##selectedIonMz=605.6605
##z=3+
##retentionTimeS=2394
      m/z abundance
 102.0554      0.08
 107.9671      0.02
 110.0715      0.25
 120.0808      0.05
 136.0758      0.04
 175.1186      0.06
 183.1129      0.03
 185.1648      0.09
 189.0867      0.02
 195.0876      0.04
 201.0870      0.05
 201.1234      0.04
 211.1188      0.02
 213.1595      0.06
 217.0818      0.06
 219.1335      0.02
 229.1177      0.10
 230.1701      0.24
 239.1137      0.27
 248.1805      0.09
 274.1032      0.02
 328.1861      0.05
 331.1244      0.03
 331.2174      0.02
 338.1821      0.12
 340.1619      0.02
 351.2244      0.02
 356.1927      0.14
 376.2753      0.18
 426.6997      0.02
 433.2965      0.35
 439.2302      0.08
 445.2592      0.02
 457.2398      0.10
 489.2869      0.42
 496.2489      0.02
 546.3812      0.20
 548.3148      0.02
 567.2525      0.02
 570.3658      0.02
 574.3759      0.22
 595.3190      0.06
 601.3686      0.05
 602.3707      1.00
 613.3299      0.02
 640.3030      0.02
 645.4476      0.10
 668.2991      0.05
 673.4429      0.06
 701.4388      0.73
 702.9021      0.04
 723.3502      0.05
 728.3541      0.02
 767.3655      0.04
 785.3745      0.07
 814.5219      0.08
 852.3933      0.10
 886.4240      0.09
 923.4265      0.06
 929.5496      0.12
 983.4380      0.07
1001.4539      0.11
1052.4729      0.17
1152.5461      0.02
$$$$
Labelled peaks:
m/z 219.1335: y2 +TV
m/z 356.1927: y3 +H
m/z 457.2398: y4 +T
m/z 613.3299: y6 +GV
m/z 728.3541: y7 +D
m/z 785.3745: y8 +G
m/z 886.4240: y9 +T
m/z 1001.4539: y10 +D
m/z 331.2174: b1 +[TMT6plex]-T
m/z 489.2869: b3 +TG
m/z 602.3707: b4 +I
m/z 701.4388: b5 +V
m/z 814.5219: b6 +L
m/z 929.5496: b7 +D
m/z 201.1234: y2-H2O
m/z 338.1821: y3-H2O
m/z 439.2302: y4-H2O
m/z 595.3190: y6-H2O
m/z 767.3655: y8-H2O
m/z 983.4380: y10-H2O
m/z 574.3759: a4
m/z 673.4429: a5
m/z 185.1648: int. IV-CO
m/z 189.0867: int. DT-CO
m/z 211.1188: int. TH-CO
m/z 213.1595: int. IV
m/z 217.0818: int. DT
m/z 229.1177: int. LD
m/z 239.1137: int. TH
m/z 274.1032: int. DTG
m/z 328.1861: int. VLD
m/z 331.1244: int. TGDG
m/z 340.1619: int. THT
m/z 110.0715: imm(H)
m/z 230.1701: intact tag
Ranking:
1. [TMT6plex]-TTGIVLDTGDGVTHTV (secure)
PTMs: a TMT 6/10/11-plex tag on the N-terminus; Calculated mass: 1813.9624 Da; Precursor mass error: -1.5 ppm; Intensity explained: 71%; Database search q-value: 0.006; Residues the ladder does not order: T2-G3, G11-V12, T15-V16

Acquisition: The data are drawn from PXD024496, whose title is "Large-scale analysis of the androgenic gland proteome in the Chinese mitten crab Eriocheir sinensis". The sample comes from Eriocheir sinensis. Digested with trypsin. Spectra were acquired by HCD fragmentation; the instrument was Q Exactive HF.